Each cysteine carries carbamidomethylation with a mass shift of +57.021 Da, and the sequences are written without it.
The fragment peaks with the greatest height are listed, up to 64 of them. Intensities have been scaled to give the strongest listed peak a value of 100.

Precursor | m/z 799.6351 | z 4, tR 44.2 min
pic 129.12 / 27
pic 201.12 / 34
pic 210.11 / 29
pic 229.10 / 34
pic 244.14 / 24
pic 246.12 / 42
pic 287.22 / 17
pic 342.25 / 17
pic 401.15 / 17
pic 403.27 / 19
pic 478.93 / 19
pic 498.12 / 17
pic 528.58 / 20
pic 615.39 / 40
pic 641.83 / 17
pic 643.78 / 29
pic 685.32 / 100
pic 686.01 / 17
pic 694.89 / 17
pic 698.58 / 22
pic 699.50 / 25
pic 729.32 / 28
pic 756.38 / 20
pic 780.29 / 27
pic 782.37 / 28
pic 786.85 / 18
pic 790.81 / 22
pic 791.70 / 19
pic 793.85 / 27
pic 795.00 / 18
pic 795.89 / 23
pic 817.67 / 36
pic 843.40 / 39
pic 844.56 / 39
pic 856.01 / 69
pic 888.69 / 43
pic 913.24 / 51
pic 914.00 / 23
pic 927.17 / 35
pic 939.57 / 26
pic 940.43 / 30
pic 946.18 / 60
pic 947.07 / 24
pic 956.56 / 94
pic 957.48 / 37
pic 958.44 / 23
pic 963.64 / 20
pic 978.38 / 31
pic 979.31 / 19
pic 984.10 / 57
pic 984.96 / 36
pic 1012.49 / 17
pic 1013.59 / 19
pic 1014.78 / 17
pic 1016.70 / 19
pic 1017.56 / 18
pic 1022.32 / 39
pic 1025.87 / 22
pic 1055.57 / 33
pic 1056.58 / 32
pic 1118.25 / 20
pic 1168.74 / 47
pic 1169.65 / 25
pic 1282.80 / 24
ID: MNNGDVDLTSDRYSMVGGNLVINNPDKQK isolated at M+1
P(correct): 45%
Also possible: MNN(+0.98)GDVDLTSDRYSMVGGNLVINNPDKQK (25%)
Identified fragments (first sequence):
ion	m/z
y(8)	956.56
y(26)^3	946.18
y(27)^3	984.10
y(10)	1168.74
y(24)^3	888.69
b(2)	246.12
y(5)	615.39
y(7)	843.40
y(8) iso1	957.48
y(25)^3	927.17
b(2)-NH3	229.10
y(9)	1055.57
y(6) or b(7)-NH3	729.32
y(1)-H2O	129.12
y(10) iso1	1169.65
y(11) or y(23)^2	1282.80
y(20)^2	1118.25
y(9)^2	528.58
y(8)^2	478.93
y(3)	403.27
y(11)^2	641.83

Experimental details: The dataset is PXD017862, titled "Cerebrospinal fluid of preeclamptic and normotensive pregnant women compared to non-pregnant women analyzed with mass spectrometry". The sample originates from Homo sapiens. CSF (1 mL) taken before anesthetic administration, centrifuged within one hour, stored at -80 °C; label-free LC-MS/MS on an Orbitrap Fusion Lumos. Digestion was done with trypsin. Spectra were acquired by HCD fragmentation; the instrument was Orbitrap Fusion Lumos. Fragment tolerance: 0.5 m/z.